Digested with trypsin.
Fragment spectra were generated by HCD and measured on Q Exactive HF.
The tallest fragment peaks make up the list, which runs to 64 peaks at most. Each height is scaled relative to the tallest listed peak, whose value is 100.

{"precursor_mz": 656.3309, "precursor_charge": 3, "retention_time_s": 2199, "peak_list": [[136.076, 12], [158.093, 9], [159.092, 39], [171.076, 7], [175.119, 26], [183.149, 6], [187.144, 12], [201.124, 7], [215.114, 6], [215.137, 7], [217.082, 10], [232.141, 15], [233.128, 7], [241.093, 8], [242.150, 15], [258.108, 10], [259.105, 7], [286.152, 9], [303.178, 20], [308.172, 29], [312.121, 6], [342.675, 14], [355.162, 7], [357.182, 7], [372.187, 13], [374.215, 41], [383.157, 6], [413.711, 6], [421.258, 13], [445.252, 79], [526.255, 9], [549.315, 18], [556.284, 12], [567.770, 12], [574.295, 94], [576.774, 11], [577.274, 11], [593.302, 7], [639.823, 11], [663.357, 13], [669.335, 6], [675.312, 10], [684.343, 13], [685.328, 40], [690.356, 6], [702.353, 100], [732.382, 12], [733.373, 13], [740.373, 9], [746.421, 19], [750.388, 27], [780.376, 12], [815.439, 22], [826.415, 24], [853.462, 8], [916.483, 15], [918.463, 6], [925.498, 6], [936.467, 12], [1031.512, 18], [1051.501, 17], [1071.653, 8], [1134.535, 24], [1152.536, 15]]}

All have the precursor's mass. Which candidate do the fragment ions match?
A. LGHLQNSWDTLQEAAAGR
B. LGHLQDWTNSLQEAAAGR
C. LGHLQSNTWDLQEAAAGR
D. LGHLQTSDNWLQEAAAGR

Result: A, LGHLQNSWDTLQEAAAGR. Matches among the b and y ions: 20 for A, 13 for B, 14 for C and 13 for D.

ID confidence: 0.99
Peak labels: y(1)-NH3 at 158.09 | Imm-W at 159.09 | y(1) at 175.12 | internal TL-CO at 187.14 | y(2)-NH3 at 215.11 | internal TL at 215.14 | internal DT at 217.08 | y(2) at 232.14 | internal LQ at 242.15 | internal QE at 258.11 | y(3)-NH3 at 286.15 | y(3) at 303.18 | b(3) at 308.17 | y(7)-H2O^2+ at 342.68 | y(4) at 374.22 | b(4) at 421.26 | y(5) at 445.25 | b(9)^2+ at 526.26 | b(5) at 549.32 | y(6)-H2O at 556.28 | b(10)-H2O^2+ at 567.77 | y(6) at 574.30 | b(10)^2+ at 576.77 | b(10)^2+ 13C at 577.27 | b(6) at 663.36 | y(7)-H2O at 684.34 | y(7)-NH3 at 685.33 | y(7) at 702.35 | b(7)-H2O at 732.38 | b(7) at 750.39 | y(8) at 815.44 | y(9) at 916.48 | b(8)-H2O at 918.46 | b(8) at 936.47 | y(10) at 1031.51 | b(9) at 1051.50 | b(10)-H2O at 1134.54 | b(10) at 1152.54